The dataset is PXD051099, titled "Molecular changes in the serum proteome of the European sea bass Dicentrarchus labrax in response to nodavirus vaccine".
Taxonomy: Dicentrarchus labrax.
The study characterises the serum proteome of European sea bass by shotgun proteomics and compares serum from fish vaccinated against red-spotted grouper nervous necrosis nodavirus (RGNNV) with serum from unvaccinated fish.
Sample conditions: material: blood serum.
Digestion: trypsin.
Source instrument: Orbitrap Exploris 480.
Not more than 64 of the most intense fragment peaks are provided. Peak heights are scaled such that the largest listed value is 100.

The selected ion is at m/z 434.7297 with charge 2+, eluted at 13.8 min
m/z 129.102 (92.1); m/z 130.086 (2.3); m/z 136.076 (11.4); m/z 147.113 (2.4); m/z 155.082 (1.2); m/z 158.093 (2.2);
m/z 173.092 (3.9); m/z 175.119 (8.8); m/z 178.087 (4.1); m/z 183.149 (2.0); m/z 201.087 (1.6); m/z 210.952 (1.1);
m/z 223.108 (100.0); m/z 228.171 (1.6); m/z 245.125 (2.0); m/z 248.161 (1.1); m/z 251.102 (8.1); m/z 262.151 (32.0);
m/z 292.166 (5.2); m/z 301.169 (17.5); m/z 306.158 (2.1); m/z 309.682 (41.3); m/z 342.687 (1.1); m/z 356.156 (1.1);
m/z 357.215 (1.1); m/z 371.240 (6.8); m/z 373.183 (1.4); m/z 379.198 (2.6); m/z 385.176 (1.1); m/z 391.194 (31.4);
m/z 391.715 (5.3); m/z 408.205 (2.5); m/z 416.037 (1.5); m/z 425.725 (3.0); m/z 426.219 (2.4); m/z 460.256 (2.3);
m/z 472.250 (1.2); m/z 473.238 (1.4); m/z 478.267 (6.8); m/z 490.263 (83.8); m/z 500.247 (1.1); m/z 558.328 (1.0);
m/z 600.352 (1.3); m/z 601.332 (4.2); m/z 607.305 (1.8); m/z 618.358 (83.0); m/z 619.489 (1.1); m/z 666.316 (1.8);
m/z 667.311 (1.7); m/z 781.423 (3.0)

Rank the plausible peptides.
SYKVESR, 0.99

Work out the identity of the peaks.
[(136.076, "Imm-Y"), (158.093, "y1-NH3"), (175.119, "y1"), (223.108, "a2"), (228.171, "int(KV)"), (245.125, "y2-NH3"), (251.102, "b2"), (262.151, "y2"), (292.166, "int(YK)"), (301.169, "y5-NH3++"), (309.682, "y5++"), (357.215, "int(KVE)"), (373.183, "y3-H2O"), (379.198, "b3"), (391.194, "y3"), (425.725, "p-H2O++"), (426.219, "p-NH3++"), (460.256, "b4-H2O"), (472.250, "y4-H2O"), (473.238, "y4-NH3"), (478.267, "b4"), (490.263, "y4"), (600.352, "y5-H2O"), (601.332, "y5-NH3"), (607.305, "b5"), (618.358, "y5"), (781.423, "y6")]

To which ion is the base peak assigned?
The ion a2 accounts for m/z 223.108: the first 2 residues (SY), charge 1+, minus CO.

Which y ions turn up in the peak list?
y1, y2, y3, y4, y5 and y6.

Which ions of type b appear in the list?
b2, b3, b4 and b5.

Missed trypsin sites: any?
1 left uncut: after K3.